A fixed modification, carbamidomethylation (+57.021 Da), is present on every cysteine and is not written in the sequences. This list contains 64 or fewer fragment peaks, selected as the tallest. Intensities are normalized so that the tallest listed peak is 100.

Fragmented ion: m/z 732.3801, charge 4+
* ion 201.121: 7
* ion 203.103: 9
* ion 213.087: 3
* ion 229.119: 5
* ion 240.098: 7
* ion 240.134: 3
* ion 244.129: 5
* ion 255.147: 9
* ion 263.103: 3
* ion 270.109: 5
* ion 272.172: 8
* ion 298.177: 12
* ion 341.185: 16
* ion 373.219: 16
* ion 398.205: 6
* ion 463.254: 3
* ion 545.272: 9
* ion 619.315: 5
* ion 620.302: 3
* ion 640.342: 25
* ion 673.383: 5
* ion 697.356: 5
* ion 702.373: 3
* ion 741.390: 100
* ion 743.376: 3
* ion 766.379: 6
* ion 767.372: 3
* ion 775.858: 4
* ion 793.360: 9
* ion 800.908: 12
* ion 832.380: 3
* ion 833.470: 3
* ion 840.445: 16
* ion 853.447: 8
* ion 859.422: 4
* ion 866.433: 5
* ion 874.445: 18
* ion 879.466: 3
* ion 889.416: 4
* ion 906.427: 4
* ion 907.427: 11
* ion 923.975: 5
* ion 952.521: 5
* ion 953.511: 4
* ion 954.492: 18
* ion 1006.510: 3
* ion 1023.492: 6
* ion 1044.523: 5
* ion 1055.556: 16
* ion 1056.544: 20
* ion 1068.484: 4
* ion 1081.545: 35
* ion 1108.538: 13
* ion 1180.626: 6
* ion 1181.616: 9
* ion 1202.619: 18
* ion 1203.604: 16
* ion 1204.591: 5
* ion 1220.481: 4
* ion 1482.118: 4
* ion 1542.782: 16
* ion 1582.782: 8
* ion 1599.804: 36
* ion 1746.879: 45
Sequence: TTIFKDFVEVFGPDKFTNVTN(-17.03)GITPR
Match confidence: 0.70
Other contenders: another sequence or form - 0.30
Measured neutral mass: 2925.491 Da
Annotated peaks:
741.390: y7
1746.879: y16
1599.804: y15
1081.545: b9
640.342: y6
1202.619: y11
954.492: y9
1055.556: y10
373.219: y3
1542.782: y14
840.445: y8
341.185: int. PDK
298.177: b3-H2O
255.147: y2-NH3
203.103: b2
853.447: b7
272.172: y2
1582.782: y15-NH3
1180.626: b10
398.205: int. GPDK
952.521: b8
270.109: int. GPD
229.119: int. VE
244.129: int. KD
263.103: int. DF
213.087: int. PD
463.254: b4

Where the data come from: Species of origin: Sordaria macrospora. Conditions of this sample: strain: R19027 (wild type); genotype: wild type; genome: PRJNA391581; material: mycelium; time: 7 days; medium: BMM liquid medium; method: trypsin digestion, pH 8. Proteolysis: trypsin.